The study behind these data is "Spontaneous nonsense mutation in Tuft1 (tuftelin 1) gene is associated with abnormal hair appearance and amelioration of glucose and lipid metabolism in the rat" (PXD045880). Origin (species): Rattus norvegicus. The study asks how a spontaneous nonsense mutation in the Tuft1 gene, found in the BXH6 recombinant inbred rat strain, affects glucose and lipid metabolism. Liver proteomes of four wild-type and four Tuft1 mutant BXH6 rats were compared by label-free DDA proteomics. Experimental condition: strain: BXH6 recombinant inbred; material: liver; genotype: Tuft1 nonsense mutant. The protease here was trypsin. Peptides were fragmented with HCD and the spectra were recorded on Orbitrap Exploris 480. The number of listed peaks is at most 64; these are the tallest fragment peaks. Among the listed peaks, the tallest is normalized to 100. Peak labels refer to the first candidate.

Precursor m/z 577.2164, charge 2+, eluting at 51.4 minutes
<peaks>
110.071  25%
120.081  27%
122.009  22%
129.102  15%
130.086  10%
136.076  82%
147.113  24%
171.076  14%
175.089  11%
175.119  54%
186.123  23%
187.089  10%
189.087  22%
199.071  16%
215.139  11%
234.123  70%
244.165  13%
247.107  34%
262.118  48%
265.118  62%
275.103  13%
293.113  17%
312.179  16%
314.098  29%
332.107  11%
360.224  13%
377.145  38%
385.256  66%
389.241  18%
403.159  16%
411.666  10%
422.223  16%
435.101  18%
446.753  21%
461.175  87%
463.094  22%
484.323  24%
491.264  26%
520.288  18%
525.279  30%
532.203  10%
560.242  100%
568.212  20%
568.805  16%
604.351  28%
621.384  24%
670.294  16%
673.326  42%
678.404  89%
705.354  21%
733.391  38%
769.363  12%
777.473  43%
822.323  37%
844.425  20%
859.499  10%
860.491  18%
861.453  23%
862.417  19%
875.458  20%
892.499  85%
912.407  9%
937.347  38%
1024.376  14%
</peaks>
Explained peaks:
- y1 +R, 175.119
- y2 +H, 312.179
- y3 +C(+45.99), 461.175
- y4 +V, 560.242
- y5 +L, 673.326
- y6 +C(+45.99), 822.323
- y6²⁺, 411.666
- y7 +D, 937.347
- y8 +S, 1024.376
- b3 +ESD, 332.107
- b2-H2O, 199.071
- b3-H2O, 314.098
- b4-H2O, 463.094
- a2, 189.087
- prec-H2O²⁺, 568.212
- H immonium, 110.071
Possible peptides:
- ESDC(+45.99)LVC(+45.99)HR - 99%
Intensity explained: 29% | Cleavages seen: 8 of 8 | Precursor neutral mass: 1152.418 Da | Residues whose order the peaks leave open: none
Further peaks fit a co-eluting peptide: EYQELMNVK (2+, m/z 577.28): y1 147.113, b2 293.113, y3 360.224, y4 491.264, y5 604.351, y6 733.391, y7 861.453